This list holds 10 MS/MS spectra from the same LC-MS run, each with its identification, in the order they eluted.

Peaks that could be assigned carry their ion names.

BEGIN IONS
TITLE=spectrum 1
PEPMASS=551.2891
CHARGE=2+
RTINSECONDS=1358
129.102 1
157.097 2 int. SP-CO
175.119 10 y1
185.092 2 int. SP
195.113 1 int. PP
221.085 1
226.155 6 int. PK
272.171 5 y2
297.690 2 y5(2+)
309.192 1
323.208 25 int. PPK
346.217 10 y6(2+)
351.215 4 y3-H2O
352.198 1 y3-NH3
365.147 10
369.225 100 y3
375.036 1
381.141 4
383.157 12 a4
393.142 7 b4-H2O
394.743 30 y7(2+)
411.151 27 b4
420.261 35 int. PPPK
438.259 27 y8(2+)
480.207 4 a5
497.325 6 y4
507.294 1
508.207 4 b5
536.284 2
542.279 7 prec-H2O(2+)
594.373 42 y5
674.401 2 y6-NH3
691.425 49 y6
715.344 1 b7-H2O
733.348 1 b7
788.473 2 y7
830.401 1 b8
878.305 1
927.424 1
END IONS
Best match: [-17.0265]-QDSPPPKPPR (99%)
Taxon: Homo sapiens; Precursor neutral mass: 1100.564 Da

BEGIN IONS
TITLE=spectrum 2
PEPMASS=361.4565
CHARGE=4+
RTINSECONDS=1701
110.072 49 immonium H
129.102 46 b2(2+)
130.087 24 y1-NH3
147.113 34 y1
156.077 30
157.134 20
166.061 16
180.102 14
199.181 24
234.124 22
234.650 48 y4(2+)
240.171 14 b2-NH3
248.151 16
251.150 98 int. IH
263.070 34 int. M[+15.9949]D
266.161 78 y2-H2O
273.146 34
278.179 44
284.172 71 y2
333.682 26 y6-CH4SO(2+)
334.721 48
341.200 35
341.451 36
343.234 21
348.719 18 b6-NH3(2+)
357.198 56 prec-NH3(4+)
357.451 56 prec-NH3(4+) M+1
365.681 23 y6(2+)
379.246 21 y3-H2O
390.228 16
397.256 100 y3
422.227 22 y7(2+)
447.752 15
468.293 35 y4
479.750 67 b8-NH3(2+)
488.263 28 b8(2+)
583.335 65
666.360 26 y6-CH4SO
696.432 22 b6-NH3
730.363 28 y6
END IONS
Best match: KKTELIM[+15.9949]DAIHK (99%)
Taxon: Homo sapiens; Precursor neutral mass: 1441.797 Da

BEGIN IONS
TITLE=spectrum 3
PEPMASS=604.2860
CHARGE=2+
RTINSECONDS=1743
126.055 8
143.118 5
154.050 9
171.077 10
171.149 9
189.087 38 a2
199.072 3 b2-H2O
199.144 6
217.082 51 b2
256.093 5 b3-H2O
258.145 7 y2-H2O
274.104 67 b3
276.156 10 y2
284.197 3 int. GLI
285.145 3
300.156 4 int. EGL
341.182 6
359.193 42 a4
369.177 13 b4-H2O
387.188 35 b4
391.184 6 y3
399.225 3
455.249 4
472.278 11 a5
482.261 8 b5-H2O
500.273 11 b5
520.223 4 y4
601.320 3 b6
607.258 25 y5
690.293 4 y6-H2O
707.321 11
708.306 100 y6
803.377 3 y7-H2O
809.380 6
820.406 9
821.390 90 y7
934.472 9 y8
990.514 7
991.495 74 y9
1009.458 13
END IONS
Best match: SEGLITSEN[+0.9840]EK (99%)
Taxon: Homo sapiens; Precursor neutral mass: 1206.557 Da

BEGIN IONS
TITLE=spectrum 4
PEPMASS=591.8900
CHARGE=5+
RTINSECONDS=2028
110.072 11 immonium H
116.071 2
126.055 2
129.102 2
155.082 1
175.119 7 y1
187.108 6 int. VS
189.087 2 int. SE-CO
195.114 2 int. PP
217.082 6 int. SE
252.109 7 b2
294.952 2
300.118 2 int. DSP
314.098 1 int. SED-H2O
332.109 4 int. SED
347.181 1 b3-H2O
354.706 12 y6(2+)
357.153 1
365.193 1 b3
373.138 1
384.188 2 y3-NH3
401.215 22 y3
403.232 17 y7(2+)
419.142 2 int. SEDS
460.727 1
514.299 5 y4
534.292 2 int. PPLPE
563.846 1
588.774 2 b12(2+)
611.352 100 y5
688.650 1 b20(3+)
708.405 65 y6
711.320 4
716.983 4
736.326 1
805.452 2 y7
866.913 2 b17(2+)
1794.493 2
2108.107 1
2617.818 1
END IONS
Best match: HNIAGTTHSGAEKDVDVSEDSPPPLPER (90%)
Taxon: Homo sapiens; Precursor neutral mass: 2954.414 Da

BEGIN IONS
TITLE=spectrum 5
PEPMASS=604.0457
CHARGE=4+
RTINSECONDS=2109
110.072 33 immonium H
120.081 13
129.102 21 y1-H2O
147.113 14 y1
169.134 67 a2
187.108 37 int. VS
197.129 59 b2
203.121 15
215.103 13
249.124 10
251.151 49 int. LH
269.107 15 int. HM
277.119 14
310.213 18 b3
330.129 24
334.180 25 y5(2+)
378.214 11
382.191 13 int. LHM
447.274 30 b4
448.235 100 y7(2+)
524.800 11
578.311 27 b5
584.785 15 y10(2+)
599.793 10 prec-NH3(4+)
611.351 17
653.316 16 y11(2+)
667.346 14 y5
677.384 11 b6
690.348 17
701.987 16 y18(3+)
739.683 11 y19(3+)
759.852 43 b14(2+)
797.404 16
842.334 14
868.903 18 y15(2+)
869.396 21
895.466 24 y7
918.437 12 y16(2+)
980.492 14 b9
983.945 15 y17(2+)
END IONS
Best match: PVLHMVSSEQHSADLN[+0.9840]RNYSK (95%)
Taxon: Homo sapiens; Precursor neutral mass: 2412.154 Da

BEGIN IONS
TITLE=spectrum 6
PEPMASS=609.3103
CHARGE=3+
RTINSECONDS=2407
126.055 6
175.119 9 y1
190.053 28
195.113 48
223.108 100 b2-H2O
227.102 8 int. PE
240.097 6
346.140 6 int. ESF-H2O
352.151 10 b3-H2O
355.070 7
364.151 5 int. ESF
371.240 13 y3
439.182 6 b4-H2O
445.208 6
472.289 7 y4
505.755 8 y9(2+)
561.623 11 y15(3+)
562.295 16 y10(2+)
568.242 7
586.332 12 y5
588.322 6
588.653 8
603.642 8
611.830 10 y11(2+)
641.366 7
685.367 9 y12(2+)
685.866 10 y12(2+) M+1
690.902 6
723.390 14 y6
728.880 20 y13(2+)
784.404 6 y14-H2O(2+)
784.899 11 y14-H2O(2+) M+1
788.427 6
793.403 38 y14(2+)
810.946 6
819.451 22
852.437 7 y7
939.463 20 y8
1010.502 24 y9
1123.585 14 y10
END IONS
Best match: [+42.0106]-TPESFVLASEHNTPVR (99%)
Taxon: Homo sapiens; Precursor neutral mass: 1824.909 Da

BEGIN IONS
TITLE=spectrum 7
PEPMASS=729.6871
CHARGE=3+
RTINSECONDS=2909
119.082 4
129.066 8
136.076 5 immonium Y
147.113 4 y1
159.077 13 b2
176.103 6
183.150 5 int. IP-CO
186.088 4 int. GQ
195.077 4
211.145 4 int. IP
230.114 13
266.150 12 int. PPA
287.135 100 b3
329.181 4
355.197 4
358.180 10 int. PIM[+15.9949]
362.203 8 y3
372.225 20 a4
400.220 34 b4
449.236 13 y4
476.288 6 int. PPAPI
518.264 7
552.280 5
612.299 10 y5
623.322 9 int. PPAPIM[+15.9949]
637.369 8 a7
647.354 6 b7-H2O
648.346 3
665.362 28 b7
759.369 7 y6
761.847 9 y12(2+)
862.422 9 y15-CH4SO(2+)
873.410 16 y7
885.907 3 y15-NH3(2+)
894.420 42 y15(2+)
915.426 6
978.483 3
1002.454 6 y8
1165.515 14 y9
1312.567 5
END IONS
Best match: TGQIPPAPIM[+15.9949]YENFYSSQK (99%)
Taxon: Homo sapiens; Precursor neutral mass: 2186.039 Da

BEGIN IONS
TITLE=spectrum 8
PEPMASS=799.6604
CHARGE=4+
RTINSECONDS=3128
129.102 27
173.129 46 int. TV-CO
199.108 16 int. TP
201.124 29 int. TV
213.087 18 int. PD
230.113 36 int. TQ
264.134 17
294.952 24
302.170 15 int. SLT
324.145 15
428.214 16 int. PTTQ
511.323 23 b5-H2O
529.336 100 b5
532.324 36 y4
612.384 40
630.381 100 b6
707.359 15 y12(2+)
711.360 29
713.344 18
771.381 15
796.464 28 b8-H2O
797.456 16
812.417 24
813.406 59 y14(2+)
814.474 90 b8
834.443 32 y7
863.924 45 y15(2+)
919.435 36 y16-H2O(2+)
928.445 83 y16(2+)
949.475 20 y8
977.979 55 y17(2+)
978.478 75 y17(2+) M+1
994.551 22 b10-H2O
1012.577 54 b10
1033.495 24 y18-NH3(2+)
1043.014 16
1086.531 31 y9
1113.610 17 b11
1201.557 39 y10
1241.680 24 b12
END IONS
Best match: KTVSLTPSPTTQVETPDLVDHDNTSPLFR (99%)
Taxon: Homo sapiens; Precursor neutral mass: 3194.612 Da

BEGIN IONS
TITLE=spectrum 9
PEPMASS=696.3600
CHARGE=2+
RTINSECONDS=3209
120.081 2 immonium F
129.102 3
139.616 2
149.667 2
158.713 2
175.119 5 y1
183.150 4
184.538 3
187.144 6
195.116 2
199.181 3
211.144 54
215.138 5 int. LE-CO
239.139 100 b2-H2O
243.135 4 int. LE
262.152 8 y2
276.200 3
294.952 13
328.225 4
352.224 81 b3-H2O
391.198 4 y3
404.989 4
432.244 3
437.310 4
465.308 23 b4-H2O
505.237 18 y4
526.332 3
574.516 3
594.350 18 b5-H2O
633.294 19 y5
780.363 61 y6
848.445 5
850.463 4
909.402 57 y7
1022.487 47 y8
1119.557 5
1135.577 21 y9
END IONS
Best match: [+42.0106]-TLLLEFQNESR (99%)
Taxon: Homo sapiens; Precursor neutral mass: 1390.705 Da

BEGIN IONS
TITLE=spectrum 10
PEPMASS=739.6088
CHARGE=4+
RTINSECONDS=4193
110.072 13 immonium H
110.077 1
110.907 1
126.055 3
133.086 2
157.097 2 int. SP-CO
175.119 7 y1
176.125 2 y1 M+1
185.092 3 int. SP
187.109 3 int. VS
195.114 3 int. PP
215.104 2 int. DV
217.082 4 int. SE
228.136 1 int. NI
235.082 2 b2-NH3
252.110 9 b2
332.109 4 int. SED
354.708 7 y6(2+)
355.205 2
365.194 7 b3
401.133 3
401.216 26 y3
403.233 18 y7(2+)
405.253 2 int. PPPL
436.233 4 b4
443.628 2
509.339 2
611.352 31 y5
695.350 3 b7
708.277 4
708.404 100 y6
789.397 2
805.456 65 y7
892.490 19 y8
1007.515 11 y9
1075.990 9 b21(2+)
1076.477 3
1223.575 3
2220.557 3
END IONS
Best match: HNIAGTTHSGAEKDVDVSEDSPPPLPER (90%)
Taxon: Homo sapiens; Precursor neutral mass: 2954.406 Da

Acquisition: Species of origin: Homo sapiens. enzyme=trypsin. Fragmentation used: HCD.